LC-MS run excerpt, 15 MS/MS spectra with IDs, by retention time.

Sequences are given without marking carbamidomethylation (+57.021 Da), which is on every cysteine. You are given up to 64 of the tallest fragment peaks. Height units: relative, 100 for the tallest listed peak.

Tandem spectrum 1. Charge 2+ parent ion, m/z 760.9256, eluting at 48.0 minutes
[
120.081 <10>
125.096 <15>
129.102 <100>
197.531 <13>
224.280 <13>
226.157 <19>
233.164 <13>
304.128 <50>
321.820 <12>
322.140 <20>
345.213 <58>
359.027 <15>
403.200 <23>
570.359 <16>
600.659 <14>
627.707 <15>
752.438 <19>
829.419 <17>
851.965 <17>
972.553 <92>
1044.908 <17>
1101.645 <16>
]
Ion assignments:
345.213,y3
570.359,y5
972.553,y9
322.140,b3
129.102,y1-H2O
304.128,b3-H2O
403.200,b4-H2O
226.157,int KP
120.081,F immonium
Likeliest peptide: FSSVKPGTFPKPTK
Est. probability: 90%
Elemental formula: C72H113N17O19
Explained intensity: 67%
Protein: Histone acetyltransferase KAT6B (Kat6b, Q8BRB7)
Taxon: Mus musculus
Observed mass: 1519.837 Da
Stretches of unproven order: F1-S3, V4-K5, P6-F9, P10-K11, P12-K14

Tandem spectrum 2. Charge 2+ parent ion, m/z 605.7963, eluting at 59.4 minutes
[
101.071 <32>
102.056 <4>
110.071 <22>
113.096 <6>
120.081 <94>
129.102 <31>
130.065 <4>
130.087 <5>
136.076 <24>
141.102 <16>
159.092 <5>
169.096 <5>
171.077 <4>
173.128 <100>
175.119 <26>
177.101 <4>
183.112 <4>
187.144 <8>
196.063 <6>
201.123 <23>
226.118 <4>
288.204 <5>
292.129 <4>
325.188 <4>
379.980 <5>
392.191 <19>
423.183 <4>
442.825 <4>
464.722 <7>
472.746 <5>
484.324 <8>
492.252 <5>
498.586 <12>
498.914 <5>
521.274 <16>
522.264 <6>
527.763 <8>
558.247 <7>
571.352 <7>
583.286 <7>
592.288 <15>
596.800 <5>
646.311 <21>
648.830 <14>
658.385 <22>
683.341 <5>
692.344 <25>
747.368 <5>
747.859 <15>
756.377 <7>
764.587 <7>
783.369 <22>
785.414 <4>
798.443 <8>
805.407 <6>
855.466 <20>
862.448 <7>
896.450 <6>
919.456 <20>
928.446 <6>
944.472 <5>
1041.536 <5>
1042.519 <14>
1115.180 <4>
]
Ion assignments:
175.119,y1
288.204,y2
484.324,y4
571.352,y5
658.385,y6
862.448,y8
919.456,y9
292.129,b3
798.443,y8-CH4SO
855.466,y9-CH4SO
596.800,prec-H2O++
120.081,F immonium
Likeliest peptide: SGFGGM[+15.9949]SSPVIR
Est. probability: 99%
Elemental formula: C51H83N15O17S
Explained intensity: 27%
Protein: Nuclear pore complex protein Nup107 (Nup107, Q8BH74)
Taxon: Mus musculus
Observed mass: 1209.578 Da
Stretches of unproven order: S1-F3, G5-M6, P9-V10

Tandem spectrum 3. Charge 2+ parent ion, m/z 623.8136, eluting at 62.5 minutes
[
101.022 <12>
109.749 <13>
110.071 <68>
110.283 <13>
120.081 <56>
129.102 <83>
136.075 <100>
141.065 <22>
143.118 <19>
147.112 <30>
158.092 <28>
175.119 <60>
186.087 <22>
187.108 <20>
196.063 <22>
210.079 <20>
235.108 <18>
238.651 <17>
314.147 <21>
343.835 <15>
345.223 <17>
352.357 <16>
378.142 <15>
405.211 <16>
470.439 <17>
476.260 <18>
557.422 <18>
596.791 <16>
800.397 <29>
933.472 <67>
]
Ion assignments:
175.119,y1
345.223,y3
476.260,y4
933.472,y8
186.087,b2
314.147,b3
158.092,a2
Likeliest peptide: NAQSEQLMGIR
Est. probability: 99%
Elemental formula: C50H87N17O18S
Explained intensity: 26%
Protein: Ecto-NOX disulfide-thiol exchanger 1 (Enox1, Q8BHR2)
Taxon: Mus musculus
Observed mass: 1245.613 Da
Stretches of unproven order: N1-A2, S4-L7, G9-I10

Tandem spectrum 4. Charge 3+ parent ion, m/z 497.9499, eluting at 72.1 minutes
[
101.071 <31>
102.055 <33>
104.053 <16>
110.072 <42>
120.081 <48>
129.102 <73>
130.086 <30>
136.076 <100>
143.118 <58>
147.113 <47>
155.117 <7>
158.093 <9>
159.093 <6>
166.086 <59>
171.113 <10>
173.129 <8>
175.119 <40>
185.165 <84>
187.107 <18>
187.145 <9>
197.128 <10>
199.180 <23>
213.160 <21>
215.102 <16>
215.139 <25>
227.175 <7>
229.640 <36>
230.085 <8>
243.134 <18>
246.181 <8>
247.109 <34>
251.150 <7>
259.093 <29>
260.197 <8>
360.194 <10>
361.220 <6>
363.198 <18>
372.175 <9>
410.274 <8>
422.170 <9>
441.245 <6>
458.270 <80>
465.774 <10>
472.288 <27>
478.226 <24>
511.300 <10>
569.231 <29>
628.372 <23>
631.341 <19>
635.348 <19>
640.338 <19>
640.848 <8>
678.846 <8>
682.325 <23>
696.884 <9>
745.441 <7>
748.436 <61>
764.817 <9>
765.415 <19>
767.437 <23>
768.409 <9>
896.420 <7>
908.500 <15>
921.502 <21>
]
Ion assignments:
147.113,y1
246.181,y2
745.441,y6
908.500,y7
511.300,y8++
640.338,y10++
696.884,y11++
213.160,b2
129.102,y1-H2O
130.086,y1-NH3
631.341,y10-H2O++
185.165,a2
372.175,int IEE
102.055,E immonium
136.076,Y immonium
Likeliest peptide: VIEEIYEKEIVK
Est. probability: 99%
Elemental formula: C69H114N14O22
Explained intensity: 32%
Protein: RNA helicase aquarius (Aqr, Q8CFQ3)
Taxon: Mus musculus
Observed mass: 1490.828 Da
Stretches of unproven order: E7-I10

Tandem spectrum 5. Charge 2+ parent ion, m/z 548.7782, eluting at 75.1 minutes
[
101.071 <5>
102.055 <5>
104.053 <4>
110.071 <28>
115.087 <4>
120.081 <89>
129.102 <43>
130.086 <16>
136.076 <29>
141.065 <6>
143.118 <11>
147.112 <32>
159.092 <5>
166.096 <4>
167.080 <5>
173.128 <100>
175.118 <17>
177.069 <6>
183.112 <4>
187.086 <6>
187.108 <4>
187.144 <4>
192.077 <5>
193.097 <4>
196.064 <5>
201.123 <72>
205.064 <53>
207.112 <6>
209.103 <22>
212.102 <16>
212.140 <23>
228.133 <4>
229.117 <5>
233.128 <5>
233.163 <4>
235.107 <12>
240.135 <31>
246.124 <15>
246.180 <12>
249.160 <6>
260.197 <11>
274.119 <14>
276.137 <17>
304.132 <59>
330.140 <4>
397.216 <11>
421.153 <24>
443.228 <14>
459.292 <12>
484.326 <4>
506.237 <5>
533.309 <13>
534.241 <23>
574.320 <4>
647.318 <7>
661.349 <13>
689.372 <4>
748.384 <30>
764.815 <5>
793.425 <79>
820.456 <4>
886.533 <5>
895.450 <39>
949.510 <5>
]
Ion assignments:
147.112,y1
260.197,y2
533.309,y4
793.425,y6
397.216,y6++
949.510,y8
205.064,b2
304.132,b3
129.102,y1-H2O
130.086,y1-NH3
141.065,b2-CH4SO
240.135,b3-CH4SO
177.069,a2
276.137,a3
421.153,int PYC
647.318,int PYCII
104.053,M immonium
136.076,Y immonium
Likeliest peptide: M[+15.9949]GVPYCIIK
Est. probability: 99%
Elemental formula: C49H81N11O13S2
Explained intensity: 39%
Observed mass: 1095.542 Da
Stretches of unproven order: P4-Y5, C6-I7

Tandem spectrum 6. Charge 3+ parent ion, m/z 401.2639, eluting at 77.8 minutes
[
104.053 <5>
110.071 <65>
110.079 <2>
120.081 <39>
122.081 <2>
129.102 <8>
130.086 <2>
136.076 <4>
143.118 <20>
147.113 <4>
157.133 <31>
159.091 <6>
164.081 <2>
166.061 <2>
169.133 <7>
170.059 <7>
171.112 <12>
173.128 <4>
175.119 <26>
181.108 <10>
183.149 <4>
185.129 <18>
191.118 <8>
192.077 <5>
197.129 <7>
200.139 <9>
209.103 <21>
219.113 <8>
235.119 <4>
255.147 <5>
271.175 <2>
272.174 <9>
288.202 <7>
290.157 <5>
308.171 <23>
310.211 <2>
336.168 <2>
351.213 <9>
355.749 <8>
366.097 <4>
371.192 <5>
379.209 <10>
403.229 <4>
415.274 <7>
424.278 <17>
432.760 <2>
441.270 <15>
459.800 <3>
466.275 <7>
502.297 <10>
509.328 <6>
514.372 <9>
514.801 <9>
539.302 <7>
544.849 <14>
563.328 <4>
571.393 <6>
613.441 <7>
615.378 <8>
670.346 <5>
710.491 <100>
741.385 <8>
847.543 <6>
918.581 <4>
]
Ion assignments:
175.119,y1
288.202,y2
514.372,y4
613.441,y5
710.491,y6
355.749,y6++
847.543,y7
424.278,y7++
918.581,y8
459.800,y8++
509.328,y9++
544.849,y10++
185.129,b2
271.175,y2-NH3
157.133,a2
143.118,int AV-CO
169.133,int PV-CO
171.112,int AV
181.108,int AH-CO
197.129,int PV
209.103,int AH
235.119,int HP
308.171,int VAH
310.211,int PVL
379.209,int AVAH
110.071,H immonium
Likeliest peptide: LAVAHPVLLLR
Est. probability: 99%
Elemental formula: C57H100N16O12
Explained intensity: 63%
Protein: Integrator complex subunit 1 (Ints1, Q6P4S8)
Taxon: Mus musculus
Observed mass: 1200.770 Da
Stretches of unproven order: none

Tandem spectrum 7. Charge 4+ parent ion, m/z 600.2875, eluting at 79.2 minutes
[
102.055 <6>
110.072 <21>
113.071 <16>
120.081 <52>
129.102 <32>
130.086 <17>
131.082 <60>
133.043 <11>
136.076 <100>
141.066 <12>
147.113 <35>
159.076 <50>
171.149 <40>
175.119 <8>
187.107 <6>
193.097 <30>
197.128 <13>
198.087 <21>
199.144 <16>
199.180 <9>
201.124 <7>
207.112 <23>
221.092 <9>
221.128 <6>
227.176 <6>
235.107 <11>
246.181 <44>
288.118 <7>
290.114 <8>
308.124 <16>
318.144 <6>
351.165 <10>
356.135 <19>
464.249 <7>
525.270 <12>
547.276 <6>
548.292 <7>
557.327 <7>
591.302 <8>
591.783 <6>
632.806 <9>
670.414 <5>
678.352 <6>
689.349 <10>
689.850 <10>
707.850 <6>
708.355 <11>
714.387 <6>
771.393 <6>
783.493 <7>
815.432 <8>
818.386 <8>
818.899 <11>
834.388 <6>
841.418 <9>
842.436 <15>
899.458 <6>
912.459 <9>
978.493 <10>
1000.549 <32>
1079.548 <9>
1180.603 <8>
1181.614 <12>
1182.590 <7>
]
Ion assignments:
147.113,y1
525.270,y5
771.393,y7
842.436,y8
547.276,y10++
632.806,y12++
689.349,y13++
818.899,y15++
129.102,y1-H2O
130.086,y1-NH3
110.072,H immonium
120.081,F immonium
133.043,C(cam) immonium
689.850,y13++ isotope
Likeliest peptide: NPDNHALCVLNGHNAFVSGSFK
Est. probability: 90%
Elemental formula: C104H156N32O32S
Explained intensity: 24%
Protein: General transcription factor IIIC, polypeptide 3 (Gtf3c3, Q3TMP1)
Taxon: Mus musculus
Observed mass: 2397.121 Da
Stretches of unproven order: N1-L7, C8-V9, N11-G12, H13-N14, F16-V17, S18-F21

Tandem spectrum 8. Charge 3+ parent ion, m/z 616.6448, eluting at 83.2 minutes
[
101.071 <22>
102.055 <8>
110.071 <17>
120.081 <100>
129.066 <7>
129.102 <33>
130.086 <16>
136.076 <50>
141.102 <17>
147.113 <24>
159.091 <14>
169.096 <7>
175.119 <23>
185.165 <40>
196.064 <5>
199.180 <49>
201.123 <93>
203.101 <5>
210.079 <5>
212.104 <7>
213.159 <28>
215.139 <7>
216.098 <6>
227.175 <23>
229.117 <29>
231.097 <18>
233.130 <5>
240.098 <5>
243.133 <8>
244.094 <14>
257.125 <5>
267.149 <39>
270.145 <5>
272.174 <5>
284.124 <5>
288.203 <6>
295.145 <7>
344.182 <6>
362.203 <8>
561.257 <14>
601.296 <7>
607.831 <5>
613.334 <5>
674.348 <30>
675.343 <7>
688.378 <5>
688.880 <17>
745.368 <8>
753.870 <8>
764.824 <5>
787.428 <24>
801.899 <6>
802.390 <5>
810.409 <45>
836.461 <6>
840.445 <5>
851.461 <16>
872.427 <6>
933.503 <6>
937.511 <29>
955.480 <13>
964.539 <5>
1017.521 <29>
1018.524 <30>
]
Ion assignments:
147.113,y1
362.203,y3
753.870,y12++
810.409,y13++
229.117,b2
840.445,b7
955.480,b8
129.102,y1-H2O
130.086,y1-NH3
601.296,y5-NH3
745.368,y12-NH3++
801.899,y13-NH3++
201.123,a2
101.071,Q immonium
102.055,E immonium
120.081,F immonium
Likeliest peptide: DLLNRVEDFQQQSQK
Est. probability: 90%
Elemental formula: C78H126N24O28
Explained intensity: 38%
Protein: Lysine-specific demethylase 5B (Kdm5b, Q80Y84)
Taxon: Mus musculus
Observed mass: 1846.913 Da
Stretches of unproven order: D1-L2, N4-E7, F9-Q12, S13-Q14

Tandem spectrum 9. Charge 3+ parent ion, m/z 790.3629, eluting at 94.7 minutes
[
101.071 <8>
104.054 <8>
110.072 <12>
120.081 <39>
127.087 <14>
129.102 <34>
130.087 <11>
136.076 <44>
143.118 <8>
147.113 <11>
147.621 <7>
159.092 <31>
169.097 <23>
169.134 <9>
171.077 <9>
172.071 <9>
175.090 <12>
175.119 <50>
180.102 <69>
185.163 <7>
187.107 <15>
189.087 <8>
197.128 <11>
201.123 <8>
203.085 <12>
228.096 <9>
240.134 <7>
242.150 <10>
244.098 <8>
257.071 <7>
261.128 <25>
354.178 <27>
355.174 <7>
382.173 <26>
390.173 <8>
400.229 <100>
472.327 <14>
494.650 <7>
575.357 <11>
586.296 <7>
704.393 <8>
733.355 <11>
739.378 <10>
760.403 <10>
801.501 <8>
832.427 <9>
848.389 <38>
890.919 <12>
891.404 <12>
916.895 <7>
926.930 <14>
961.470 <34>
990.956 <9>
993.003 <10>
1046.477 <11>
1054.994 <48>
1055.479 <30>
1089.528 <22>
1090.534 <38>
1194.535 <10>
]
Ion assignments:
175.119,y1
575.357,y5
704.393,y6
1090.534,y9
890.919,y14++
1054.994,y17++
261.128,b2
390.173,b3
1046.477,y17-NH3++
197.128,b2-CH4SO
101.071,Q immonium
104.054,M immonium
159.092,W immonium
Likeliest peptide: LM[+15.9949]EQASCWEKEEQEILSSR
Est. probability: 90%
Elemental formula: C98H157N27O37S2
Explained intensity: 25%
Protein: Histone acetyltransferase KAT6B (Kat6b, Q8BRB7)
Taxon: Mus musculus
Observed mass: 2368.067 Da
Stretches of unproven order: L1-M2, Q4-A5, S6-K10, E11-Q13, I15-S18

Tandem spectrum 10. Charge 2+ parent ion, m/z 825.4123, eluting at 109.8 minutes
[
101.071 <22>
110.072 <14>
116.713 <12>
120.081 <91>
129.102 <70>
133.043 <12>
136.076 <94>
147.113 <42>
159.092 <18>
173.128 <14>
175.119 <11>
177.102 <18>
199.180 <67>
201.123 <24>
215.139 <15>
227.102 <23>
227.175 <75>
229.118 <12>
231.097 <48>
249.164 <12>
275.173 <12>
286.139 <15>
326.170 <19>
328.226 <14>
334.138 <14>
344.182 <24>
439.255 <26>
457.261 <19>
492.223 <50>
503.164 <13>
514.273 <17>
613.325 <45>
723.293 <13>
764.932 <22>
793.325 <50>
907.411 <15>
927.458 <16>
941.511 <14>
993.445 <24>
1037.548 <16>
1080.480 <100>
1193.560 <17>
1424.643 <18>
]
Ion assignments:
147.113,y1
275.173,y2
492.223,y4
793.325,y6
993.445,y8
1080.480,y9
1193.560,y10
227.175,b2
328.226,b3
457.261,b4
129.102,y1-H2O
439.255,b4-H2O
199.180,a2
173.128,int IS-CO
201.123,int IS
215.139,int LT
231.097,int TE
326.170,int LTE-H2O
344.182,int LTE
101.071,Q immonium
133.043,C(cam) immonium
159.092,W immonium
Likeliest peptide: LLTEISSLWDGCQK
Est. probability: 99%
Elemental formula: C72H116N18O24S
Explained intensity: 60%
Protein: Midasin (Mdn1, A2ANY6)
Taxon: Mus musculus
Observed mass: 1648.810 Da
Stretches of unproven order: S7-L8, W9-D10, G11-C12

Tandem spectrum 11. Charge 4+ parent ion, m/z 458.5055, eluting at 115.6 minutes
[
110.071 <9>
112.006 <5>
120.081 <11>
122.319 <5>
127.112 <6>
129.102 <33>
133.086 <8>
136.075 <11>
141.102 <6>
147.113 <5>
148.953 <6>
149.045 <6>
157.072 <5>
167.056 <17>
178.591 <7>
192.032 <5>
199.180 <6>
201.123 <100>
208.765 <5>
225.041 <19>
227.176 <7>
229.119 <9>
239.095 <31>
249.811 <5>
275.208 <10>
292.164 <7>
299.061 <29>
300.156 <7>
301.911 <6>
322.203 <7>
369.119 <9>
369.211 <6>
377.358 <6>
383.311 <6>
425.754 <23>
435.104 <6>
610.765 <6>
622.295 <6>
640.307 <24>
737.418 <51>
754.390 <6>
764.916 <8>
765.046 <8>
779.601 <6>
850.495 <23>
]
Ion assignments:
147.113,y1
275.208,y2
737.418,y6
369.211,y6++
850.495,y7
425.754,y7++
229.119,b2
129.102,y1-H2O
201.123,a2
199.180,int LL-CO
227.176,int LL
292.164,int YK
300.156,int IGE
110.071,H immonium
136.075,Y immonium
Likeliest peptide: DLEHLM[+15.9949]LLIGELYKK
Est. probability: 90%
Elemental formula: C84H139N19O24S
Explained intensity: 52%
Protein: MKIAA0225 protein (Nup205, Q6ZQG1)
Taxon: Mus musculus
Observed mass: 1829.993 Da
Stretches of unproven order: D1-L2, E3-L8, G10-Y13

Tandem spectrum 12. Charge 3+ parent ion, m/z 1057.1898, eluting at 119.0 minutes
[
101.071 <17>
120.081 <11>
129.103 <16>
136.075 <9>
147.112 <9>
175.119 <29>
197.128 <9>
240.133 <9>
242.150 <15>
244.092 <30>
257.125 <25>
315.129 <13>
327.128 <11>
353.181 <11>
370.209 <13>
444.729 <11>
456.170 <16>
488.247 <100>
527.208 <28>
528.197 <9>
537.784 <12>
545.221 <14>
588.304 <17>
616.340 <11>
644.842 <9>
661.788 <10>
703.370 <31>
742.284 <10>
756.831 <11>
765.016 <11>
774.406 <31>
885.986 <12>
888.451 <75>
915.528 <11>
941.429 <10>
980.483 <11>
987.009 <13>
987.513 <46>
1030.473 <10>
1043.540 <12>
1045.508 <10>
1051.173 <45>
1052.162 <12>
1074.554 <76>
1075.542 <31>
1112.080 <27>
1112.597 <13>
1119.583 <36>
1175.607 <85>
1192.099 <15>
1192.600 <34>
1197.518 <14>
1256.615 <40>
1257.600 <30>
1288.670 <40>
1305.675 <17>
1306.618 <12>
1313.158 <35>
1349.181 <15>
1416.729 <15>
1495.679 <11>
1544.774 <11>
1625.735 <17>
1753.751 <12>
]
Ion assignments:
175.119,y1
488.247,y4
616.340,y5
703.370,y6
774.406,y7
888.451,y8
444.729,y8++
987.513,y9
1074.554,y10
537.784,y10++
1175.607,y11
588.304,y11++
1288.670,y12
644.842,y12++
1416.729,y13
1544.774,y14
885.986,y16++
987.009,y18++
1043.540,y19++
1112.080,y20++
1192.099,y21++
1256.615,y22++
1313.158,y23++
980.483,y26+++
545.221,b5
1197.518,b10
756.831,b13++
1625.735,b14
941.429,b16++
327.128,b3-H2O
456.170,b4-H2O
527.208,b5-H2O
528.197,b5-NH3
1051.173,prec-H2O+++
242.150,int LQ
244.092,int NE
257.125,int QQ
315.129,int NEA
370.209,int LQQ
101.071,Q immonium
1192.600,y21++ isotope
Likeliest peptide: ETNEAIECHLSDLLQQLTSVNASKPSER
Est. probability: 90%
Elemental formula: C131H217N39O50S
Explained intensity: 77%
Protein: Serine/threonine-protein kinase PLK1 (Plk1, Q07832)
Taxon: Mus musculus
Observed mass: 3168.548 Da
Stretches of unproven order: E1-T2, N3-A5, S11-D12, P25-E27

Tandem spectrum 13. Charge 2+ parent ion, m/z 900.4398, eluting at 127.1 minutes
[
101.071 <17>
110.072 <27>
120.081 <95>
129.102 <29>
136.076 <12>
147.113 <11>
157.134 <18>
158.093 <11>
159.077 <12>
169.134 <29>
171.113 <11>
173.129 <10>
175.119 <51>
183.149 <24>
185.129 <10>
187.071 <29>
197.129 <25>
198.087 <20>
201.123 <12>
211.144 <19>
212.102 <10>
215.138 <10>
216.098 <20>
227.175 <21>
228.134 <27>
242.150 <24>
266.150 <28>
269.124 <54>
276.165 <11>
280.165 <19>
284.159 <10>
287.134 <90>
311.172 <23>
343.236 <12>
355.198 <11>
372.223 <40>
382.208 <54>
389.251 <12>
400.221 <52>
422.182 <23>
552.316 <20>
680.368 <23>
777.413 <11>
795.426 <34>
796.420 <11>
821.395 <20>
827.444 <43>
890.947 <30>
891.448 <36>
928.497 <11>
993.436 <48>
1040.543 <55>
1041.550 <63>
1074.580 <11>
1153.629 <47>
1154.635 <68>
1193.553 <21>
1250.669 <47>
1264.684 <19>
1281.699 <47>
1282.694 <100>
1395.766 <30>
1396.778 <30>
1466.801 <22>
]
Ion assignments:
147.113,y1
1040.543,y8
1153.629,y9
1250.669,y10
187.071,b2
129.102,y1-H2O
159.077,a2
891.448,prec-H2O++
120.081,F immonium
1041.550,y8 isotope
Likeliest peptide: GEFSEPILEEDFLFK
Est. probability: 90%
Elemental formula: C85H122N16O27
Explained intensity: 23%
Protein: Zinc finger protein 42 (Zfp42, P22227)
Taxon: Mus musculus
Observed mass: 1798.865 Da
Stretches of unproven order: G1-E2, F3-E5, L8-F14

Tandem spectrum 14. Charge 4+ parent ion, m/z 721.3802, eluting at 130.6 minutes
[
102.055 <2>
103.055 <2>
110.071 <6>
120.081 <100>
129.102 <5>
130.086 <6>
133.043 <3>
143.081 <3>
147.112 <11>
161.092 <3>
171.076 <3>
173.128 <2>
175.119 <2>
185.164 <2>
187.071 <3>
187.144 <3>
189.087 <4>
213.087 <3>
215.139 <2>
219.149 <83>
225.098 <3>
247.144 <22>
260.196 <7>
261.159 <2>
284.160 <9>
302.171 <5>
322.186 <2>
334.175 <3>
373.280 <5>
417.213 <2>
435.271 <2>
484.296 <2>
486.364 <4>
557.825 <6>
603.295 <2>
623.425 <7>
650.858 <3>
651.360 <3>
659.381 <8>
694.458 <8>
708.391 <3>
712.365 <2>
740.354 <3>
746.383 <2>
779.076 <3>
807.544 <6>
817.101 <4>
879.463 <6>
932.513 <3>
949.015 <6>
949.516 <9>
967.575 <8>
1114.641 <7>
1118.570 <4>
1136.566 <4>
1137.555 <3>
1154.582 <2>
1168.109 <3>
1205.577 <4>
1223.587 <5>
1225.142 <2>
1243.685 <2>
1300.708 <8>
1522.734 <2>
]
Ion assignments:
147.112,y1
260.196,y2
373.280,y3
187.144,y3++
486.364,y4
623.425,y5
694.458,y6
807.544,y7
967.575,y8
484.296,y8++
1114.641,y9
557.825,y9++
1243.685,y10
1300.708,y11
650.858,y11++
949.015,y17++
1118.570,y20++
1168.109,y21++
779.076,y21+++
879.463,y24+++
247.144,b2
334.175,b3
129.102,y1-H2O
130.086,y1-NH3
417.213,b4-H2O
219.149,a2
161.092,int ST-CO
171.076,int ST-H2O
187.071,int GE
189.087,int ST
213.087,int PD
215.139,int TL
225.098,int SH
284.160,int STL-H2O
302.171,int STL
322.186,int LAH
435.271,int LAHL
102.055,E immonium
110.071,H immonium
120.081,F immonium
133.043,C(cam) immonium
651.360,y11++ isotope
949.516,y17++ isotope
Likeliest peptide: FVSTLVDSHPDIASLGEFCLAHLLLK
Est. probability: 99%
Elemental formula: C132H208N32O38S
Explained intensity: 86%
Protein: Condensin-2 complex subunit D3 (Ncapd3, Q6ZQK0)
Taxon: Mus musculus
Observed mass: 2881.492 Da
Stretches of unproven order: F1-V2, T4-L5, D7-H9, P10-L15

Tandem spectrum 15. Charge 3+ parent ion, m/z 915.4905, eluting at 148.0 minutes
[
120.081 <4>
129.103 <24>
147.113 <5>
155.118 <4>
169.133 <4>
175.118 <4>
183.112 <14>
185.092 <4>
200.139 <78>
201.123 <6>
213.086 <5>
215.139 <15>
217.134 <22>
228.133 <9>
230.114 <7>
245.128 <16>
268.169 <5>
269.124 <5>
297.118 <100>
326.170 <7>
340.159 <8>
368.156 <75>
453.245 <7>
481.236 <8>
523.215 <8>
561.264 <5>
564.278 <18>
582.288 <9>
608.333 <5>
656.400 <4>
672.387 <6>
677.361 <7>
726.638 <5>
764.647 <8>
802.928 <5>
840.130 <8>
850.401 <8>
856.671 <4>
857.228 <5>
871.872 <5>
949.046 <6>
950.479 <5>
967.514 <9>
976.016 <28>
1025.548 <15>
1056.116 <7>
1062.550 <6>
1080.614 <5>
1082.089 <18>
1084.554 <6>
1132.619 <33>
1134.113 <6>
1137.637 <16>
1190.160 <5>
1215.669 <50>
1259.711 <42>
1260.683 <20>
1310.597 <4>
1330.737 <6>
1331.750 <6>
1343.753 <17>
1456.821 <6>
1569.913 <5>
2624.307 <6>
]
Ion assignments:
147.113,y1
967.514,y8
1080.614,y9
1330.737,y11
976.016,y16++
1025.548,y17++
1082.089,y18++
1132.619,y19++
297.118,b3
368.156,b4
481.236,b5
582.288,b6
129.103,y1-H2O
950.479,y8-NH3
1215.669,y21-H2O++
564.278,b6-H2O
677.361,b7-H2O
269.124,a3
340.159,a4
453.245,a5
183.112,int VT-H2O
201.123,int VT
215.139,int IT
230.114,int TQ
1331.750,y11 isotope
Likeliest peptide: [-17.0265]-QGQAITLVTQYDIHLLHAIEEQIK
Est. probability: 90%
Elemental formula: C124H198N32O38
Explained intensity: 55%
Protein: Probable ATP-dependent RNA helicase DDX49 (Ddx49, Q4FZF3)
Taxon: Mus musculus
Observed mass: 2743.450 Da
Stretches of unproven order: Q1-Q3, T9-I13, H14-L15, H17-I23

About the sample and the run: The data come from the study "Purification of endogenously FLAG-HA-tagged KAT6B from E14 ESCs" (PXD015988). The analysed material came from Mus musculus. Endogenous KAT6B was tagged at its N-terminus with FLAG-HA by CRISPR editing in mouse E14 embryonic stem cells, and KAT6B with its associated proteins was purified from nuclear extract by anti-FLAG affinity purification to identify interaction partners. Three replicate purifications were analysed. The sample: strain: E14 embryonic stem cells; material: nuclear extract; genotype: endogenous N-terminal FLAG-HA-tagged Kat6b; treatment: FLAG affinity purification, bait KAT6B; extract: anti-FLAG pull-down eluate, in-gel trypsin digest. The protease here was trypsin. Data were collected with HCD fragmentation on Orbitrap Fusion Lumos.